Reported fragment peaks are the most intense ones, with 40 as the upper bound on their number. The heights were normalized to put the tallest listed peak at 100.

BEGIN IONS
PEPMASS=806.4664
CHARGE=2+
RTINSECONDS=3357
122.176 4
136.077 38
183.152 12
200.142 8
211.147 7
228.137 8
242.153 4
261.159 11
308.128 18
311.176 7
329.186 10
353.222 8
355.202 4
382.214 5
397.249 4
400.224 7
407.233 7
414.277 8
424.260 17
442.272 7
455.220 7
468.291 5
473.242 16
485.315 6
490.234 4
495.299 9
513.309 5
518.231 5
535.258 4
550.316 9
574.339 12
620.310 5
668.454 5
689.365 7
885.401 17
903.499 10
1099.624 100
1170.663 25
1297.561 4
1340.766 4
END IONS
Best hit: ASLGLAPVTLDAGLSAR, 90%
Formula: C70H122N20O23; Calculated mass: 1610.8992 Da; Precursor error: +11.8 ppm; Backbone bonds with an ion: 7 of 16; Organism: Leuconostoc gelidum; Stretches of unproven order: A1-L3, P7-V8, T9-L10, A12-R17
Annotated peaks: [(574.339, "y6"), (689.365, "y7"), (903.499, "y9"), (1099.624, "y11"), (550.316, "y11 2+"), (1170.663, "y12"), (1340.766, "y14"), (329.186, "b4"), (442.272, "b5"), (513.309, "b6"), (311.176, "b4-H2O"), (424.260, "b5-H2O"), (495.299, "b6-H2O"), (414.277, "a5"), (485.315, "a6"), (242.153, "GLA internal")]

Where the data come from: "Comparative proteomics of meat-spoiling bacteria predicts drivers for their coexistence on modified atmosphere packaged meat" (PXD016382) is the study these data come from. Sample conditions: material: bacterial cells; medium: meat simulation medium; time: exponential growth phase. Digestion was done with trypsin. Instrument: Q Exactive HF-X; fragmentation: HCD.